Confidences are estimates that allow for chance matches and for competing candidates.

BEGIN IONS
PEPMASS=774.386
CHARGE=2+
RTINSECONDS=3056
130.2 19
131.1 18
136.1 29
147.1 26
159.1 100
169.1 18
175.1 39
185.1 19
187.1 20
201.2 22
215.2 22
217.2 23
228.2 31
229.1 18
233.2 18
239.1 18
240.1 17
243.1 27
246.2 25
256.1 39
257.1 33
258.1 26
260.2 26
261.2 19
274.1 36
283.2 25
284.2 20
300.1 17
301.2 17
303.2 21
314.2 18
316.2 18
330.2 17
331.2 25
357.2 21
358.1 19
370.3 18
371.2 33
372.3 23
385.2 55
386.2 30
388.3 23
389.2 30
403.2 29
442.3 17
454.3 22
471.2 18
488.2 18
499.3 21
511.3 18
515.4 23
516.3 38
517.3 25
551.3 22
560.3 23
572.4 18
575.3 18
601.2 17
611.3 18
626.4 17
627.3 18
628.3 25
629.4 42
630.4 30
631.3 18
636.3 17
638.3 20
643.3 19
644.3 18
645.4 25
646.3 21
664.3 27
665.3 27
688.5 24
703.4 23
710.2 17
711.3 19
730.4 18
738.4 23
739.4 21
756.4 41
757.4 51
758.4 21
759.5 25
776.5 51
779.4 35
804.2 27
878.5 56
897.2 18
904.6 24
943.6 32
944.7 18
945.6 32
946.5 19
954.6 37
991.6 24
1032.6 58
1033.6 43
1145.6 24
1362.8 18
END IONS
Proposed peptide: WSELSGEELEQLK
ID confidence: secure, 99%
Other contenders: nothing close
Formula: C68H106N16O25 | Matched intensity: 23% | Bond coverage: 9 of 12 | Protein match: Enkurin domain-containing protein (Tb11.02.2490, Q385T0) | Residues: 202-214 | Organism: Trypanosoma brucei | Residues whose order the peaks leave open: W1-S2, G6-E7, E8-L9
Fragment annotation:
147.1	y1
260.2	y2
388.3	y3
517.3	y4
759.5	y6
945.6	y8
1032.6	y9
1145.6	y10
274.1	b2
403.2	b3
516.3	b4
370.3	y3-18
256.1	b2-18
385.2	b3-18
246.2	a2
488.2	a4
575.3	a5
499.3	y4-18 or b4-17
946.5	y8 isotope
1033.6	y9 isotope

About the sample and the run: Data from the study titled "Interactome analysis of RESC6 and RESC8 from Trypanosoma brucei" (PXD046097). The sample material stems from Trypanosoma brucei. Sample conditions: strain: procyclic form 29-13; material: mitochondrial extract; extract: streptavidin pulldown of biotinylated proteins; genotype: RESC8-TurboID, RESC14 RNAi. Proteins were digested with trypsin. Measured on Orbitrap Fusion Lumos (HCD). MS2 resolution: low (0.5 m/z tolerance).